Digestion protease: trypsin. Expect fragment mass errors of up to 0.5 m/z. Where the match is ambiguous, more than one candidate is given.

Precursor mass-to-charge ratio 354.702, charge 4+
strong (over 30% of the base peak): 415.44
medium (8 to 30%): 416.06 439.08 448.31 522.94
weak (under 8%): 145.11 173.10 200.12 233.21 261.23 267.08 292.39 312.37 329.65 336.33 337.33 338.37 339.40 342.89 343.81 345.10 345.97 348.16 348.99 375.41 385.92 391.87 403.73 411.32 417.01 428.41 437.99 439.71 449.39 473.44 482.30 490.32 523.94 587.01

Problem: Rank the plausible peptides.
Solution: TAAQVAHAALGLHR (99%)

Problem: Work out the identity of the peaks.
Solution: 437.99 -> y8++ | 473.44 -> y9++ | 522.94 -> y10++ | 415.44 -> y12+++ | 439.08 -> y13+++ | 173.10 -> b2 | 145.11 -> a2

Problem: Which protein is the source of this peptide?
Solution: peptidyl-tRNA hydrolase (CGI_10003857, K1QII7), residues 102 to 115 (shared; other genes: 1).

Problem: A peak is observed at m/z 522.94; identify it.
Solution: Identity of m/z 522.94: y10++ - the last 10 residues (VAHAALGLHR), charge 2+.